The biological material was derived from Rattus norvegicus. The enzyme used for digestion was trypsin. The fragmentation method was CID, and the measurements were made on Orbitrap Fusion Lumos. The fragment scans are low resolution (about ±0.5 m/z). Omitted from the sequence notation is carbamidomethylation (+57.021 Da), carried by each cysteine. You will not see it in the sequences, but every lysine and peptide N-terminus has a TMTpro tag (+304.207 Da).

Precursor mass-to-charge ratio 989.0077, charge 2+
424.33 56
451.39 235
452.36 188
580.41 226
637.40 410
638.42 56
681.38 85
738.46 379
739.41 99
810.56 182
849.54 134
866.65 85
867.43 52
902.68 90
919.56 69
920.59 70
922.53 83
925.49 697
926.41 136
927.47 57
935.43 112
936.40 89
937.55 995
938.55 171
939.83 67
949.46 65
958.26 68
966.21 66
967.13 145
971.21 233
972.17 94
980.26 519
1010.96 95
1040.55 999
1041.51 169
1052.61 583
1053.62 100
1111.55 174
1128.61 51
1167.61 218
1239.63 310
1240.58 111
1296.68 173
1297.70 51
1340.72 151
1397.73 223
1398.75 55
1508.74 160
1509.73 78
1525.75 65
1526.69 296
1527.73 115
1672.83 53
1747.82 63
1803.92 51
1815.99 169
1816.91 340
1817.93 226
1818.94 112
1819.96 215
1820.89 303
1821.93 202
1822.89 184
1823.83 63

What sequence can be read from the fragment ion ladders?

The precursor is at m/z 989.0077, its charge is 2+, and its neutral mass is 1976.001 Da.

y series from the C-terminal end, starting value H2O + H+ (19.018):
y1 451.39: +432.37 = K(+304.21)
y? 637.40: +186.01 = a gap (could be W, or A + D, or E + G, or S + V, in either order)
y? 738.46: +101.06 = T
y? 866.65: +128.19 = Q
y? 937.55: +70.90 = A
y? 1052.61: +115.06 = D
y? 1167.61: +115.00 = D
y? 1296.68: +129.07 = E
y? 1525.75: +229.07 = a gap (could be D + N, or Q + T, in either order)
Taking the last y ion from MH+ leaves 451.26 = F with the terminal +304.21

b ions: N-terminus first, starting mass one proton (1.007):
b1 452.36: +451.35 = F with the terminal +304.21
b3 681.38: +229.02 = a gap (could be D + N, or Q + T, in either order)
b4 810.56: +129.18 = E
b5 925.49: +114.93 = D
b6 1040.55: +115.06 = D
b7 1111.55: +71.00 = A
b8 1239.63: +128.08 = Q
b9 1340.72: +101.09 = T
b? 1526.69: +185.97 = a gap (could be W, or A + D, or E + G, or S + V, in either order)
From the final b ion to the full peptide (MH+, water subtracted): 432.31 = K(+304.21)

That gives F{229.02}EDDAQT{185.97}K; these steps do not settle the rest.

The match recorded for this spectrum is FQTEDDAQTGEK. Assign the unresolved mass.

The gap of 229.02 is QT, calculated 229.106.
The gap of 185.97 is GE, calculated 186.064.
Its calculated mass is 1975.998 Da, and the precursor gives 1976.001.

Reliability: 99%
Matched peaks: 1040.55 (b6), 937.55 (y6), 925.49 (b5), 1052.61 (y7), 980.26 (precursor-H2O(2+)), 637.40 (y3), 738.46 (y4), 1239.63 (b8), 1526.69 (b11), 451.39 (y1), 580.41 (b2 or y2), 1397.73 (y10 or b10), 1167.61 (y8), 452.36 (b1), 810.56 (b4), 1111.55 (b7), 1296.68 (y9), 938.55 (y6 isotope), 1041.51 (b6 isotope), 1508.74 (b11-H2O or y11-NH3), 1340.72 (b9), 926.41 (b5 isotope), 849.54 (y5-NH3), 1527.73 (b11 isotope), 1240.58 (b8 isotope), 1053.62 (y7 isotope), 739.41 (y4 isotope), 866.65 (y5), 681.38 (b3), 920.59 (y6-NH3), 919.56 (y6-H2O), 1525.75 (y11), 638.42 (y3 isotope), 424.33 (a1), 1297.70 (y9 isotope)